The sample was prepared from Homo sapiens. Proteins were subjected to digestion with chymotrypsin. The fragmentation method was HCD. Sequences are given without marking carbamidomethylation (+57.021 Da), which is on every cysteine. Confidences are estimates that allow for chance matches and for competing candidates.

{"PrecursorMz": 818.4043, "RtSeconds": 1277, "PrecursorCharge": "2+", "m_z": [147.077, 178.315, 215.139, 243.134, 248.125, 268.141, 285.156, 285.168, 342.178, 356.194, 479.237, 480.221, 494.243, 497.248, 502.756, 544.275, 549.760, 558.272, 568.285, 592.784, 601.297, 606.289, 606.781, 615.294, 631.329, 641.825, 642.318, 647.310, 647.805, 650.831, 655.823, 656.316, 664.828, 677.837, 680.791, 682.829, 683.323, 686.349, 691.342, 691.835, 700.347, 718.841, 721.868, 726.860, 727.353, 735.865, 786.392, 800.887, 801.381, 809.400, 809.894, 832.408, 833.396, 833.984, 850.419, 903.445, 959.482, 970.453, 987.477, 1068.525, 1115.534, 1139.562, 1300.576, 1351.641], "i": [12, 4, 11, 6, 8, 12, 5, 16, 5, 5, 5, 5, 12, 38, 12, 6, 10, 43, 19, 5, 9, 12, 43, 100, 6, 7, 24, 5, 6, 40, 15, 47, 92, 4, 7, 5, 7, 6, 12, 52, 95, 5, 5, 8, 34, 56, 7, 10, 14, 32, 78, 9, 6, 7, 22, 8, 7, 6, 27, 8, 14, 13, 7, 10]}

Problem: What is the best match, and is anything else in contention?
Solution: {"QRPDAPANHQNVAAF": 0.99}

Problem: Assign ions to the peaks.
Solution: 268.141 = b2-NH3, 285.156 = NVA internal, 285.168 = b2, 342.178 = QNV internal, 356.194 = NVAA internal, 479.237 = b4-H2O, 480.221 = b4-NH3, 494.243 = b9^2, 497.248 = b4, 549.760 = b10-NH3^2, 558.272 = b10^2, 568.285 = b5, 606.289 = b11-H2O^2, 606.781 = b11-NH3^2, 615.294 = b11^2, 655.823 = b12-H2O^2, 656.316 = b12-NH3^2, 664.828 = b12^2, 691.342 = b13-H2O^2, 691.835 = b13-NH3^2, 700.347 = b13^2, 726.860 = b14-H2O^2, 727.353 = b14-NH3^2, 735.865 = b14^2, 786.392 = y7, 809.400 = parent-H2O^2, 809.894 = parent-NH3^2, 832.408 = b8-H2O, 833.396 = b8-NH3, 850.419 = b8, 959.482 = a9, 970.453 = b9-NH3, 987.477 = b9, 1068.525 = y10, 1115.534 = b10, 1139.562 = y11, 1351.641 = y13